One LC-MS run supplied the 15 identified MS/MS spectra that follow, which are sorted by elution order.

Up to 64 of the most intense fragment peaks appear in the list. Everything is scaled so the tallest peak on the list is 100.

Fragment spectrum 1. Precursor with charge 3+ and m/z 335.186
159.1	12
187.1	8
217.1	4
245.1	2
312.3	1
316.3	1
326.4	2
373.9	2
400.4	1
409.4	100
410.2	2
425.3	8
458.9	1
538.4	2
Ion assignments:
ion	m/z
y8++	409.4
a2	159.1
Possible sequences:
1. SVADKVEAGK | 99%

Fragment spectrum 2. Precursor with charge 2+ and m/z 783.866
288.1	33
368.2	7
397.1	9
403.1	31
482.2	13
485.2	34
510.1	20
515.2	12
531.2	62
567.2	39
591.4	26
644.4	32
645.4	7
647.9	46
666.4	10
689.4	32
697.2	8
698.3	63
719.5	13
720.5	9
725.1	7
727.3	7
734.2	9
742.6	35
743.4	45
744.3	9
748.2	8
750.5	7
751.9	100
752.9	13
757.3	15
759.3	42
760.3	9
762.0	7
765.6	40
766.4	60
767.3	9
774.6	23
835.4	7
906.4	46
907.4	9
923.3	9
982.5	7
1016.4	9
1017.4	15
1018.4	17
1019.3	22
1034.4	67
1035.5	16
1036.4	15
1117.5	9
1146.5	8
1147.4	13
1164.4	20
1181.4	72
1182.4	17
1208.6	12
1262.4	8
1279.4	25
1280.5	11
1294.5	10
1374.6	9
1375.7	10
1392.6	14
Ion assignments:
ion	m/z
y2 +LR	288.1
y3 +D	403.1
y4 +Q	531.2
y5 +I	644.4
y6 +D	759.3
y7 +M(+15.99)	906.4
y8 +Q	1034.4
y9 +M(+15.99)	1181.4
y9++	591.4
y10 +L	1294.5
y10++	647.9
y11++ +T	698.3
b8	923.3
b10 +IQ	1164.4
b11 +D	1279.4
b12 +L	1392.6
y8-H2O	1016.4
y8-NH3	1017.4
b4-H2O	368.2
b5-H2O	515.2
b9-H2O	1018.4
b9-NH3	1019.3
b10-H2O	1146.5
b10-NH3	1147.4
b11-NH3	1262.4
b12-H2O	1374.6
precursor-H2O++	774.6
y5 isotope	645.4
y6 isotope	760.3
y7 isotope	907.4
y8 isotope	1035.5
y9 isotope	1182.4
b11 isotope	1280.5
Possible sequences:
1. GNTLM(+15.99)QM(+15.99)DIQDLR | 99%

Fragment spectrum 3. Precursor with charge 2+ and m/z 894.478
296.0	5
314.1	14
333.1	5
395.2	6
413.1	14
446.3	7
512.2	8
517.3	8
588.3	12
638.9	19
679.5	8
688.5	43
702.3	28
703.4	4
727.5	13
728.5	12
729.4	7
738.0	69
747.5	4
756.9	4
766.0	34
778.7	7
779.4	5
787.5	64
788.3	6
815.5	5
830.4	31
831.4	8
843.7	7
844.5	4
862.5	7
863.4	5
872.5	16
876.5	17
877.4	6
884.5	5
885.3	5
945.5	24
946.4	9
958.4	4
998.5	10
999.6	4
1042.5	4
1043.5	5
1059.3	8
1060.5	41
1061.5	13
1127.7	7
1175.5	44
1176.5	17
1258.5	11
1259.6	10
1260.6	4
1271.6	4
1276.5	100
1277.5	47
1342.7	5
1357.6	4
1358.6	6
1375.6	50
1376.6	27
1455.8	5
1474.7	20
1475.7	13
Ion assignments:
ion	m/z
y3 +SAR	333.1
y4 +L	446.3
y5 +A	517.3
y7 +NA	702.3
y8 +K	830.4
y9 +D	945.5
y10 +D	1060.5
y11 +D	1175.5
y12 +T	1276.5
y12++	638.9
y13 +V	1375.6
y13++	688.5
y14 +V	1474.7
y14++	738.0
y15++ +V	787.5
b3 +TLV	314.1
b4 +V	413.1
b5 +V	512.2
b9	958.4
b12 +KNA	1271.6
b13 +A	1342.7
b14 +L	1455.8
y10-H2O	1042.5
y10-NH3	1043.5
y12-H2O	1258.5
y13-H2O	1357.6
y13-NH3	1358.6
b3-H2O	296.0
b4-H2O	395.2
y6 or y11++	588.3
precursor-H2O++	885.3
y7 isotope	703.4
y8 isotope	831.4
y9 isotope	946.4
y10 isotope	1061.5
y11 isotope	1176.5
y12-H2O isotope	1259.6
y12 isotope	1277.5
y13 isotope	1376.6
y14 isotope	1475.7
Possible sequences:
1. TLVVVTDDDKNAALSAR | 99%

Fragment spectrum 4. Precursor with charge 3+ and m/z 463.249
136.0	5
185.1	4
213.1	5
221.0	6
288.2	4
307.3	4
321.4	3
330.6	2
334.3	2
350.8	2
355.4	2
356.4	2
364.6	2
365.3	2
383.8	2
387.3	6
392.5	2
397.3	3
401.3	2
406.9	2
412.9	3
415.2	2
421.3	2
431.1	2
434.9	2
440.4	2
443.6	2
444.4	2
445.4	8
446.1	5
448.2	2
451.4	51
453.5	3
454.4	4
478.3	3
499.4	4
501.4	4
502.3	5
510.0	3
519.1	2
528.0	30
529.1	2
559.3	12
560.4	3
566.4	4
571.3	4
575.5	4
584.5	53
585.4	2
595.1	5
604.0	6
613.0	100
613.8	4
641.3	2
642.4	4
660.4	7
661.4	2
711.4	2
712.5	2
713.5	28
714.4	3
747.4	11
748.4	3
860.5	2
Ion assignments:
ion	m/z
y2 +LR	288.2
y3 +V	387.3
y4 +D	502.3
y5 +G	559.3
y6 +T	660.4
y7 +S	747.4
y8 +I	860.5
y9++ +H	499.4
y10++ +G	528.0
y11++ +L	584.5
y12++ +G	613.0
b2 +YG	221.0
b6	641.3
b10++	501.4
y5 isotope	560.4
y6 isotope	661.4
y7 isotope	748.4
Possible sequences:
1. YGLGHISTGDVLR | 99%

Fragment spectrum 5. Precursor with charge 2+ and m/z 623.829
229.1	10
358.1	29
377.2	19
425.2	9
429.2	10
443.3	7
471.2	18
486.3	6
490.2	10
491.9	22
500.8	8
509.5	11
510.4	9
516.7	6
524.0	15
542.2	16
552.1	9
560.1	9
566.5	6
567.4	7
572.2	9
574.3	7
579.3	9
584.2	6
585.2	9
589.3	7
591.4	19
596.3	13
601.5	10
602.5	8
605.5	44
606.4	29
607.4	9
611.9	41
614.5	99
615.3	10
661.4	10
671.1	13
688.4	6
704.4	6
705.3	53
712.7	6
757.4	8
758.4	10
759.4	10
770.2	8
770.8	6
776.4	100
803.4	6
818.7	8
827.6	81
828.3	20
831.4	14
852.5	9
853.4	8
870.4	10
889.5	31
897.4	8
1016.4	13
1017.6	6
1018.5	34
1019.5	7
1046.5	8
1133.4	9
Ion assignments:
ion	m/z
y3 +TEK	377.2
y4 +L	490.2
y5 +T	591.4
y6 +N	705.3
y7 +A	776.4
y8 +L	889.5
y9 +E	1018.5
y10 +D	1133.4
y10++	567.4
b2 +LD	229.1
b3 +E	358.1
b4 +L	471.2
b5 +A	542.2
b7 +NT	757.4
b8 +L	870.4
y5-NH3	574.3
y6-NH3	688.4
y7-H2O	758.4
y9-H2O++	500.8
a4	443.3
precursor-H2O++	614.5
y9 isotope	1019.5
Possible sequences:
1. LDELANTLTEK | 99%

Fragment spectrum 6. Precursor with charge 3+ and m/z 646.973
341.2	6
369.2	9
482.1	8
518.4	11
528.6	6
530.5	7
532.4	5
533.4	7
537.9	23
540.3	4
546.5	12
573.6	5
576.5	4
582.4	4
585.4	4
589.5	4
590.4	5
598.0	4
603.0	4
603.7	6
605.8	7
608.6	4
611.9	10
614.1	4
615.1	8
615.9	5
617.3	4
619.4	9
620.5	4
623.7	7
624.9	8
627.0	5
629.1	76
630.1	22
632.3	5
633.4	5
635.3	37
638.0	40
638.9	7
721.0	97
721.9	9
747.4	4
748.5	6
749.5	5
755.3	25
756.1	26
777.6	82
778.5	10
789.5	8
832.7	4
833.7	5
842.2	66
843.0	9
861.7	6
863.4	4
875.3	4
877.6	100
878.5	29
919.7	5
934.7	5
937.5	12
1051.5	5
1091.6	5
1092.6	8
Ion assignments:
ion	m/z
y7	875.3
y9 +SE	1091.6
y9++	546.5
y12++ +YSV	721.0
y13++ +I	777.6
y14++ +E	842.2
y15++ +A	877.6
y16++ +N	934.7
b4-NH3	369.2
Possible sequences:
1. ANAEIYSVSEDTEFVHK | 99%

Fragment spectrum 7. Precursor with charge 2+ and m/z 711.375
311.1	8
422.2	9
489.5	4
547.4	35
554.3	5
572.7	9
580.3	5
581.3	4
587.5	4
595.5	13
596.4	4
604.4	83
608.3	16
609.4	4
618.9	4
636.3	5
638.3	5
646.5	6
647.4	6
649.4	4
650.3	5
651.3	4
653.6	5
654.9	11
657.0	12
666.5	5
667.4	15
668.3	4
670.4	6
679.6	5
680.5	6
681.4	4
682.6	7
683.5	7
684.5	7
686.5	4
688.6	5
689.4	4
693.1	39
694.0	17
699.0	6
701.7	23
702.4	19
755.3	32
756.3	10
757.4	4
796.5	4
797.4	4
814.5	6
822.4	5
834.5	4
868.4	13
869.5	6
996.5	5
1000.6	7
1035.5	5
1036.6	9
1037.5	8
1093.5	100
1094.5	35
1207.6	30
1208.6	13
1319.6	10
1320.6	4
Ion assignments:
ion	m/z
y4	422.2
y5 +W	608.3
y6 +F	755.3
y7 +I	868.4
y8 +Q	996.5
y9 +P	1093.5
y9++	547.4
y10 +N	1207.6
y10++	604.4
y11++ +T	654.9
b5	554.3
b6 +I	667.4
b7 +F	814.5
b8 +W	1000.6
y10-H2O++	595.5
b3-H2O	311.1
b6-H2O	649.4
b6-NH3	650.3
b7-H2O	796.5
precursor-H2O++	702.4
y5 isotope	609.4
b6 isotope	668.3
y6 isotope	756.3
y7 isotope	869.5
y9 isotope	1094.5
y10 isotope	1208.6
Possible sequences:
1. ITNPQIFWSTSK | 99%

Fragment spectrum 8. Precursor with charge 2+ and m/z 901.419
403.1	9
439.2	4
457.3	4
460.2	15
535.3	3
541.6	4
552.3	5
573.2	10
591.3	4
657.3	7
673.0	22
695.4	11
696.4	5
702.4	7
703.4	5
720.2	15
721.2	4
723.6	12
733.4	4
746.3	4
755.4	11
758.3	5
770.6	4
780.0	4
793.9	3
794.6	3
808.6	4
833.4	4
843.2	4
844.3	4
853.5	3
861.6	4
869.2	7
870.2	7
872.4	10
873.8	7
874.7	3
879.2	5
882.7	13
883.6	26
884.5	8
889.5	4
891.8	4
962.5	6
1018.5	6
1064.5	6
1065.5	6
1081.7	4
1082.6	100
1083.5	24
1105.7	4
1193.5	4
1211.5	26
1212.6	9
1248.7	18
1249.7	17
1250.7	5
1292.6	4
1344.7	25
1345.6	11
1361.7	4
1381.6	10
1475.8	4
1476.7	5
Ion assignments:
ion	m/z
y5	657.3
y6 +T	758.3
y7 +N	872.4
y9 +PL	1082.6
y10 +E	1211.5
y12 +GL	1381.6
y13++ +Q	755.4
b5	591.3
b6 +E	720.2
b12	1361.7
y4-H2O	552.3
y9-H2O	1064.5
y10-H2O	1193.5
b3-H2O	403.1
b4-H2O	460.2
b5-H2O	573.2
b6-H2O	702.4
b12-NH3	1344.7
b6 isotope	721.2
y9 isotope	1083.5
y10 isotope	1212.6
b12-NH3 isotope	1345.6
Possible sequences:
1. EYQGLEPLNTSEFM(+15.99)K | 99%

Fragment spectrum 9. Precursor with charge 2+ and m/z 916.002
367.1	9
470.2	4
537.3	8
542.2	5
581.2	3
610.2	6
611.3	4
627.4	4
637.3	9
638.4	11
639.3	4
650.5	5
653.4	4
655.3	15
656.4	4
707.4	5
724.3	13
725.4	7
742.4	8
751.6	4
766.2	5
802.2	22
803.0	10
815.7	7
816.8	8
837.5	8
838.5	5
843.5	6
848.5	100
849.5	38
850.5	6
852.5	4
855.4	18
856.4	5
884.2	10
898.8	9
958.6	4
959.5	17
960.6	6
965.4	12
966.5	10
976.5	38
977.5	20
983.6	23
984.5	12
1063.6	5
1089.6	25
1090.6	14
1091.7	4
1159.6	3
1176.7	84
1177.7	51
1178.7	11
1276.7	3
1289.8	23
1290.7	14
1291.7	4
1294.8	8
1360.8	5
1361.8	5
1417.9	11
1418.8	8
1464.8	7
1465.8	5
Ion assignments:
ion	m/z
y3 +GYK	367.1
y5 +GI	537.3
y6 +L	650.5
y7 +T	751.6
y8 +P	848.5
y9 +Q	976.5
y10 +L	1089.6
y11 +S	1176.7
y12 +I	1289.8
y13 +A	1360.8
y14 +G	1417.9
y15++ +L	766.2
b6	542.2
b7 +I	655.3
b8 +S	742.4
b9 +L	855.4
b10 +Q	983.6
b13 +PTL	1294.8
b15 +GI	1464.8
y9-H2O	958.6
y9-NH3	959.5
y11-NH3	1159.6
b7-H2O	637.3
b7-NH3	638.4
b8-H2O	724.3
b9-H2O	837.5
b11-NH3	1063.6
b13-H2O	1276.7
a7	627.4
b7-NH3 isotope	639.3
b7 isotope	656.4
y8 isotope	849.5
b9 isotope	856.4
y9-NH3 isotope	960.6
y9 isotope	977.5
b10 isotope	984.5
y10 isotope	1090.6
y11 isotope	1177.7
y12 isotope	1290.7
y14 isotope	1418.8
b15 isotope	1465.8
Possible sequences:
1. GQDLGAISLQPTLGIGYK | 99%

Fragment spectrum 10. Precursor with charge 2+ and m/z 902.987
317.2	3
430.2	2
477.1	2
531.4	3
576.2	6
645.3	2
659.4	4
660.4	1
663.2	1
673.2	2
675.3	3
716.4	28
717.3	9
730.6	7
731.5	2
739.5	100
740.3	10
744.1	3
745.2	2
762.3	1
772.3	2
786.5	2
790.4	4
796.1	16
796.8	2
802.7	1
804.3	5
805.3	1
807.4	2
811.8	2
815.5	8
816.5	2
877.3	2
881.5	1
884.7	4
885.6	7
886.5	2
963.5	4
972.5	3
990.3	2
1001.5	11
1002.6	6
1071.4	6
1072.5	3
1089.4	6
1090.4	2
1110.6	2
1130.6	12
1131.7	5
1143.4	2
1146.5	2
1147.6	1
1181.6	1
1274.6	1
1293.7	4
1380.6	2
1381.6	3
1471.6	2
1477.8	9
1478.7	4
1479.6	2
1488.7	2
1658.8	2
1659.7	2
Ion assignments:
ion	m/z
y3 +GLK	317.2
y4 +I	430.2
y5 +T	531.4
y6 +Q	659.4
y7 +G	716.4
y8 +V	815.5
y10 +VS	1001.5
y11 +E	1130.6
y12 +Y	1293.7
y13 +S	1380.6
y14 +P	1477.8
y14++	739.5
y15++ +I	796.1
b6	675.3
b7 +E	804.3
b10 +VSV	1089.4
b11 +G	1146.5
b12 +Q	1274.6
b14 +TI	1488.7
b16 +GL	1658.8
b9-H2O	972.5
b10-H2O	1071.4
y6 isotope	660.4
y7 isotope	717.3
b7 isotope	805.3
y8 isotope	816.5
y10 isotope	1002.6
b10 isotope	1090.4
y11 isotope	1131.7
b11 isotope	1147.6
y14 isotope	1478.7
b16 isotope	1659.7
Possible sequences:
1. VDIPSYEVSVGQTIGLK | 99%

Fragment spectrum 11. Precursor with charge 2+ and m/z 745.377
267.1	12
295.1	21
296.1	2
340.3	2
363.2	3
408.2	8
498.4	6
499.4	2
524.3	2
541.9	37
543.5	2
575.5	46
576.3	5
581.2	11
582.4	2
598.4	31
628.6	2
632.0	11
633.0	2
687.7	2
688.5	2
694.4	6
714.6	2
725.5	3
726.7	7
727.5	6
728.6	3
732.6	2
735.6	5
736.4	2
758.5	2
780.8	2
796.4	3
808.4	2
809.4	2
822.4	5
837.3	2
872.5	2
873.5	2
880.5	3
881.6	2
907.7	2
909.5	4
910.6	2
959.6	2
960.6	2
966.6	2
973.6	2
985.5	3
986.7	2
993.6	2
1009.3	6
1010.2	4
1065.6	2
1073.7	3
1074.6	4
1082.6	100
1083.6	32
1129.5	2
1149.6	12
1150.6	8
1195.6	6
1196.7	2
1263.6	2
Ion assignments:
ion	m/z
y4	524.3
y5 +G	581.2
y6 +L	694.4
y7 +Q	822.4
y8 +Y	985.5
y9 +P	1082.6
y9++	541.9
y10 +I	1195.6
y10++	598.4
b2 +FF	295.1
b3 +I	408.2
b6 +PYQ	796.4
b7 +L	909.5
b8 +G	966.6
y9-NH3	1065.6
a2	267.1
y5 isotope	582.4
b7 isotope	910.6
y8 isotope	986.7
y9 isotope	1083.6
y10 isotope	1196.7
Possible sequences:
1. FFIPYQLGYGER | 99%

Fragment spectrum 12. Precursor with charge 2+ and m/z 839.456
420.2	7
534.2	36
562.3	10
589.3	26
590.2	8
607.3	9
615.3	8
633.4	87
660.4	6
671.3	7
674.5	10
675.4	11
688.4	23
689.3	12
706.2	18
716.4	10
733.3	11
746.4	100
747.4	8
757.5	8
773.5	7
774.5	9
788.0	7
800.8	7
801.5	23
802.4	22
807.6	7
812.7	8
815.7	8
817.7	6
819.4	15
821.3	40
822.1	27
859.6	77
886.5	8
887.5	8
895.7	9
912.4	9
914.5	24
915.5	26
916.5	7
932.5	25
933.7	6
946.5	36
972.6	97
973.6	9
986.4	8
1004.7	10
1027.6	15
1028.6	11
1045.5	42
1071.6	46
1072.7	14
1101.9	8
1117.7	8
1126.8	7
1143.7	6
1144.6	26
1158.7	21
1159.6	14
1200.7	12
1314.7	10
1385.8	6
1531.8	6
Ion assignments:
ion	m/z
y4	420.2
y5 +N	534.2
y6 +V	633.4
y7 +I	746.4
y8 +L	859.6
y9 +L	972.6
y10 +V	1071.6
y11 +E	1200.7
y12 +N	1314.7
y13 +A	1385.8
b5	607.3
b6 +V	706.2
b7 +L	819.4
b8 +L	932.5
b9 +I	1045.5
b10 +V	1144.6
y6-H2O	615.3
b5-H2O	589.3
b6-H2O	688.4
b8-H2O	914.5
b8-NH3	915.5
b9-H2O	1027.6
y7 isotope	747.4
b8-NH3 isotope	916.5
b8 isotope	933.7
y9 isotope	973.6
b9-H2O isotope	1028.6
y10 isotope	1072.7
Possible sequences:
1. EYANEVLLIVNTATK | 99%

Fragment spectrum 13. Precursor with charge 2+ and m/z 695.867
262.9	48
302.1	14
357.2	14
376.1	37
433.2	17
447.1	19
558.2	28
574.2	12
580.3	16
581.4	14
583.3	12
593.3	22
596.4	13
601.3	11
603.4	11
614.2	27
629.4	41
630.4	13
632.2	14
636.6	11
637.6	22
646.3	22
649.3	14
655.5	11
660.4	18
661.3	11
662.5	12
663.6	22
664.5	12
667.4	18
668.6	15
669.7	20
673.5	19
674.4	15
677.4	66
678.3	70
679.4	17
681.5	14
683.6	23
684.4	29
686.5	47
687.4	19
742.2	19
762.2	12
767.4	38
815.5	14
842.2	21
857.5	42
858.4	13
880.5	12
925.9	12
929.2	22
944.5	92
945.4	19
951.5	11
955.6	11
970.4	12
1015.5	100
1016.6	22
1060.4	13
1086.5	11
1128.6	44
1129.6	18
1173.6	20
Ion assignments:
ion	m/z
y5	558.2
y6 +A	629.4
y8 +DL	857.5
y9 +S	944.5
y10 +A	1015.5
y11 +I	1128.6
b2 +DM(+15.99)	262.9
b3 +I	376.1
b4 +A	447.1
b6 +SD	649.3
b7 +L	762.2
b10 +ANL	1060.4
b11 +I	1173.6
precursor-H2O++	686.5
y6 isotope	630.4
y8 isotope	858.4
y9 isotope	945.4
y10 isotope	1016.6
y11 isotope	1129.6
Possible sequences:
1. DM(+15.99)IASDLANLIAK | 99%

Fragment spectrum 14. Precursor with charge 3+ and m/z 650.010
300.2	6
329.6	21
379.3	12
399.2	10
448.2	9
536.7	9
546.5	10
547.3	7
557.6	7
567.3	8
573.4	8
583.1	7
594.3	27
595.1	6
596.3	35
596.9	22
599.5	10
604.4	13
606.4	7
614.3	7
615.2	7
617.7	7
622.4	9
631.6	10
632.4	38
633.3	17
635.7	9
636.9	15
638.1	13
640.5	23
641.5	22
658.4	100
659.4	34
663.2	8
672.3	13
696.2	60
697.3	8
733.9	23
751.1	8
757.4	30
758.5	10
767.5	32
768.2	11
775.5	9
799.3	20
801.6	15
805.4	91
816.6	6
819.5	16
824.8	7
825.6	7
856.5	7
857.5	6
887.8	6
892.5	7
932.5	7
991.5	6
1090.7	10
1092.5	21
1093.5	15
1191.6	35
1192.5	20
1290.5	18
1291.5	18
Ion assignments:
ion	m/z
y4	448.2
y6 +PL	658.4
y6++	329.6
y7 +V	757.4
y7++	379.3
y8 +V	856.5
y15++	775.5
y16++ +V	824.8
b2 +IW	300.2
b3 +V	399.2
b7	805.4
b10 +TDA	1092.5
b11 +V	1191.6
b11++	596.3
b12 +V	1290.5
b14++ +PL	751.1
b15++ +T	801.6
b6-H2O	672.3
b12-H2O++	636.9
y6 isotope	659.4
y7 isotope	758.5
b10 isotope	1093.5
b11 isotope	1192.5
b12 isotope	1291.5
Possible sequences:
1. IWVFSGDTDAVVPLTATR | 99%

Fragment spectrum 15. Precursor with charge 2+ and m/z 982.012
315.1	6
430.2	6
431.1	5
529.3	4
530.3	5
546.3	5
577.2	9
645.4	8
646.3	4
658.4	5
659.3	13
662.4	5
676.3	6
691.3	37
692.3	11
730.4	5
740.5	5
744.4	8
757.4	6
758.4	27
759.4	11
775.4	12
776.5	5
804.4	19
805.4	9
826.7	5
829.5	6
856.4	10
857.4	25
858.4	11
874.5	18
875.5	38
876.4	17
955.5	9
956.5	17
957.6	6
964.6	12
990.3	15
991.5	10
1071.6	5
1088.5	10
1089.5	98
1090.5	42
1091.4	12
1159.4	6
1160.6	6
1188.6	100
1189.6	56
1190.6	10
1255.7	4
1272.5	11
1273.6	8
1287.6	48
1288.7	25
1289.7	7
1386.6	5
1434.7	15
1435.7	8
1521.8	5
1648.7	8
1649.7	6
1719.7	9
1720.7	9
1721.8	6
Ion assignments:
ion	m/z
y3 +APK	315.1
y4 +D	430.2
y5 +F	577.2
y6 +N	691.3
y7 +L	804.4
y8 +A	875.5
y9 +D	990.3
y10 +V	1089.5
y11 +V	1188.6
y12 +V	1287.6
y13 +F	1434.7
y14 +S	1521.8
b5	529.3
b6 +F	676.3
b7 +V	775.4
b8 +V	874.5
b10 +VD	1088.5
b12 +AL	1272.5
b13 +N	1386.6
b15 +FD	1648.7
b16 +A	1719.7
b6-H2O	658.4
b6-NH3	659.3
b7-H2O	757.4
b7-NH3	758.4
b8-H2O	856.4
b9-H2O	955.5
b9-NH3	956.5
b12-NH3	1255.7
b8-NH3 or y8-H2O	857.4
y6 isotope	692.3
b7-NH3 isotope	759.4
b7 isotope	776.5
y7 isotope	805.4
y8 isotope	876.4
b9-NH3 isotope	957.6
y9 isotope	991.5
y10 isotope	1090.5
y11 isotope	1189.6
b12 isotope	1273.6
y12 isotope	1288.7
y13 isotope	1435.7
b15 isotope	1649.7
b16 isotope	1720.7
Possible sequences:
1. VLDNSFVVVDALNFDAPK | 99%

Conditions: The peptides come from proteins digested with trypsin. Run on LTQ Orbitrap Velos, fragmented with CID. The fragment scans are low resolution (about ±0.5 m/z).